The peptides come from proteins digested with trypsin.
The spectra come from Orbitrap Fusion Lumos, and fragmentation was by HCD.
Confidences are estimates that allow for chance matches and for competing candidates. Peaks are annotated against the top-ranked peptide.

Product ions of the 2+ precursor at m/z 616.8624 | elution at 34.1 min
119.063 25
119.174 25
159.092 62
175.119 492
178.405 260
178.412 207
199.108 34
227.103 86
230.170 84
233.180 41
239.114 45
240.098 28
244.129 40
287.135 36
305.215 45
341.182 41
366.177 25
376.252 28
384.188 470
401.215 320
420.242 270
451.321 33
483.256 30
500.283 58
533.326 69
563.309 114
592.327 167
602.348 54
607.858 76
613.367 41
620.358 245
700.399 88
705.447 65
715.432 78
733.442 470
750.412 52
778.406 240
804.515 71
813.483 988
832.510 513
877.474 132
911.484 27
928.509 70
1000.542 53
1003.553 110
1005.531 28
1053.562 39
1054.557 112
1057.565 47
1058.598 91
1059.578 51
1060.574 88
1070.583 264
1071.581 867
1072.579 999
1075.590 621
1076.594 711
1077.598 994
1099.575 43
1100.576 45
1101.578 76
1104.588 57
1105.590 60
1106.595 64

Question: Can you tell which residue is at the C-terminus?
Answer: The residue is arginine (R).

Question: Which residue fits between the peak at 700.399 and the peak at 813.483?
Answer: The gap comes to 113.084. The residue that fits is leucine or isoleucine (L/I), residue mass 113.084.

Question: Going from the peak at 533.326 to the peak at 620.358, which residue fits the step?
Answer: Taking the difference yields 87.032, in agreement with serine (S), residue mass 87.032.

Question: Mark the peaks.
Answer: 175.12 y1 | 287.14 y2-NH3 | 305.22 intact tag | 384.19 y3-NH3 | 401.22 y3 | 420.24 b1 | 483.26 y4-NH3 | 500.28 y4 | 533.33 b2 | 602.35 b3-H2O | 607.86 precursor-H2O++ | 613.37 y5 | 620.36 b3 | 700.40 y6 | 705.45 a4 | 715.43 b4-H2O | 733.44 b4 | 804.52 a5 | 813.48 y7 | 832.51 b5 | 1058.60 b7

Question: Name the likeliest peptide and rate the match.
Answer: (tmtpro)-DLSLVPER
ID confidence: 99%